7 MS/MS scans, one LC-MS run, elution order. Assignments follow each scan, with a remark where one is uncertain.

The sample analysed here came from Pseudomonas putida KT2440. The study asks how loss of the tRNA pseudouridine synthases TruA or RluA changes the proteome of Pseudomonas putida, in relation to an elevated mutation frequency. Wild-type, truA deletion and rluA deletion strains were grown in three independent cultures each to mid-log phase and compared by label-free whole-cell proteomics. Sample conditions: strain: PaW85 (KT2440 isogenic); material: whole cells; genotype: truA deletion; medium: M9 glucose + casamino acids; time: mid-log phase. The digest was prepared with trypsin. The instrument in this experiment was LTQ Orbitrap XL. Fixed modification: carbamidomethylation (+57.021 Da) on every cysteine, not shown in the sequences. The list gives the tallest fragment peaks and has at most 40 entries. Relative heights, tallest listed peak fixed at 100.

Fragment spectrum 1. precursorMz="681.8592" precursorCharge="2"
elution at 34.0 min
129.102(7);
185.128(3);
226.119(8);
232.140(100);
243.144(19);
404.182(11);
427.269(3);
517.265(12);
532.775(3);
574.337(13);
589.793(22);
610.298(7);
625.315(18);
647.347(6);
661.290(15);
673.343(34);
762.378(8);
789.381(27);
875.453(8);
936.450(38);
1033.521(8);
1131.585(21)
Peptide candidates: {"LANKFKQEGN[+0.9840]GR": 0.99}
Modifications: deamidation on N10
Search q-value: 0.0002
Taxon: Pseudomonas putida
Neutral mass: 1361.704 Da
Labelled peaks: 185.128 b2 | 232.140 y2 | 243.144 internal NK | 404.182 y4 | 427.269 b4 | 532.775 y9(2+) | 574.337 b5 | 589.793 y10(2+) | 625.315 y11(2+) | 661.290 y6 | 673.343 precursor-NH3(2+) | 789.381 y7 | 936.450 y8 | 1131.585 b10

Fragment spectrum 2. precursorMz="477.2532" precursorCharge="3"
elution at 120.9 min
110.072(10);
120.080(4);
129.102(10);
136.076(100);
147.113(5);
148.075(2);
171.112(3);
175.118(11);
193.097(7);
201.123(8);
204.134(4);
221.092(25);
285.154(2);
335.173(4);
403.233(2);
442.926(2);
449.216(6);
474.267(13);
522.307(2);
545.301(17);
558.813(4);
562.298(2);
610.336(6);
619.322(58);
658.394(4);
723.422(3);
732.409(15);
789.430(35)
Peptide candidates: {"ATNGQALDLAAVER at M+1": 0.90}
Modifications: none
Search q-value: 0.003
Taxon: Pseudomonas putida
Neutral mass: 1428.738 Da (M+1 peak)
Labelled peaks: 175.118 y1 | 403.233 y3 | 474.267 y4 | 545.301 y5 | 658.394 y6

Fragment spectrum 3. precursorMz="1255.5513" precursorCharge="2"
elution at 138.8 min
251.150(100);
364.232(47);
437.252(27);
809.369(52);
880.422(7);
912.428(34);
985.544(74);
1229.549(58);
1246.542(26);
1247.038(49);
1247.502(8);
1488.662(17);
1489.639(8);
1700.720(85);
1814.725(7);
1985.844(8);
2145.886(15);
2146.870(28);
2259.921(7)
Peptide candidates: {"LHICGNNPDCVGYEIEEGNYR at M+1": 0.90}
Modifications: only the fixed ones
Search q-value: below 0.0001
Taxon: Pseudomonas putida
Neutral mass: 2509.088 Da (M+1 peak)
Labelled peaks: 251.150 b2 | 364.232 b3 | 809.369 b7 | 880.422 y7 | 1229.549 y10 | 1246.542 precursor-NH3(2+) | 1247.038 precursor-NH3(2+) isotope | 1488.662 y12 | 1700.720 y14 | 1985.844 y17 | 2145.886 y18

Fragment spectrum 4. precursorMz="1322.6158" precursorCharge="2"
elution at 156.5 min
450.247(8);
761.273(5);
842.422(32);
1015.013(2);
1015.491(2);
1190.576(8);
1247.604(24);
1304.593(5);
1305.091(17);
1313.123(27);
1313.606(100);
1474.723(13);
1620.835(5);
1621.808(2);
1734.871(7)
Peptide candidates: {"QGANEDYMFLNLGPNHPSAHGAFR at M+1": 0.90}
Modifications: none
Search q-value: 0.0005
Taxon: Pseudomonas putida
Neutral mass: 2643.217 Da (M+1 peak)
Labelled peaks: 450.247 y4 | 761.273 b7-NH3 | 842.422 y8 | 1190.576 y11 | 1247.604 y12 | 1313.606 precursor-NH3(2+) | 1474.723 y14 | 1734.871 y16

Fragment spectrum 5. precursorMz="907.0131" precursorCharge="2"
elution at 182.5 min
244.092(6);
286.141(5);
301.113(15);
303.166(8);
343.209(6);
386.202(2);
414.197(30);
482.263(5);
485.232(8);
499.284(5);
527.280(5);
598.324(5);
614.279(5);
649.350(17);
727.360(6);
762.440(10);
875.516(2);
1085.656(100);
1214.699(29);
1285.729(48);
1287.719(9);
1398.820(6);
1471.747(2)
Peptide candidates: {"IGDQLAEPLLINTSLSK at M+1": 0.99}
Modifications: none
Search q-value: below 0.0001
Taxon: Pseudomonas putida
Neutral mass: 1812.012 Da (M+1 peak)
Labelled peaks: 244.092 internal DQ | 286.141 b3 | 301.113 internal GDQ | 386.202 a4 | 414.197 b4 | 499.284 a5 | 527.280 b5 | 598.324 b6 | 649.350 y6 | 727.360 b7 | 762.440 y7 | 875.516 y8 | 1085.656 y10 | 1214.699 y11 | 1285.729 y12 | 1398.820 y13

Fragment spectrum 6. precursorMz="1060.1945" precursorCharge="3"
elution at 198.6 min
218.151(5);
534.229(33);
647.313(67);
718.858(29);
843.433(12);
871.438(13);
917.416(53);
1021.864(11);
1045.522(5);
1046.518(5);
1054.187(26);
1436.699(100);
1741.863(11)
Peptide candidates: {"DRFDIPVKDADLENLPFFKPEEGSAEAK at M+1": 0.90}
Modifications: none
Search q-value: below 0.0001
Taxon: Pseudomonas putida
Neutral mass: 3177.562 Da (M+1 peak)
Labelled peaks: 218.151 y2 | 534.229 b4 | 647.313 b5 | 718.858 y13(2+) | 843.433 b7 | 871.438 b15(2+) | 917.416 y9 | 1045.522 y10 | 1046.518 y19(2+) | 1054.187 precursor-NH3(3+) | 1436.699 y13 | 1741.863 b15

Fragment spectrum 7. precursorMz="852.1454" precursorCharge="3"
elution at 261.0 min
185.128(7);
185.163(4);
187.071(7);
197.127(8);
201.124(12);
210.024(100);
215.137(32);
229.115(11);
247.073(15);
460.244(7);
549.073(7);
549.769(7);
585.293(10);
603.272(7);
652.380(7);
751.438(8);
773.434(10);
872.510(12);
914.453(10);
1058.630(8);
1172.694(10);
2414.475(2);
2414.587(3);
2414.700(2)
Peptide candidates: {"MDIGDVPAWIALVLSVVTLVAQNK at M+2": 0.60}
Neutral mass: 2553.414 Da (M+2 peak)
Labelled peaks: 247.073 b2 | 460.244 y4 | 872.510 y8 | 1058.630 y10